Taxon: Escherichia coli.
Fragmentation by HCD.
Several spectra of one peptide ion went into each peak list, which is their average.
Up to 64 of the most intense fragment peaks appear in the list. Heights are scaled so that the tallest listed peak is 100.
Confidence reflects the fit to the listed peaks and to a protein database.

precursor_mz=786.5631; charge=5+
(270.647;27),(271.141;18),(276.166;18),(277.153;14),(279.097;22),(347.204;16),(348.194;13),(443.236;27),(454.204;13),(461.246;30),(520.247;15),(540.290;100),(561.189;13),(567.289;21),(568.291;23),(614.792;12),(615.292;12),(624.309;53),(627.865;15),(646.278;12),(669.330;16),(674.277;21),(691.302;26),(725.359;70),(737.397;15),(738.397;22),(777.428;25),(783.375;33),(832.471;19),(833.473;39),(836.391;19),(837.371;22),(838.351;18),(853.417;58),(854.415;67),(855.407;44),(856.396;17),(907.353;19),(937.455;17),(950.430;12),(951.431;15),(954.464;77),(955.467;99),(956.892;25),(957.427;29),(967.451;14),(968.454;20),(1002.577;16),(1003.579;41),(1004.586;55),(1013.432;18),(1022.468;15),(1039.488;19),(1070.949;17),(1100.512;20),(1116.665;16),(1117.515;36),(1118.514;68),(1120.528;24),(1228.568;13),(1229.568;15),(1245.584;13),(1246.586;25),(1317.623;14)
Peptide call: TREGNDFYHEM[Oxidation]TDSNVIDKVSLVYGQMNEPPGNR
Assignment confidence: uncertain
Peak labels: 270.647: y5^2 | 443.236: y4 | 540.290: y5 | 669.330: y6 | 783.375: y7 | 907.353: b15^2 | 956.892: b16^2 | 1013.432: b17^2 | 1070.949: b18^2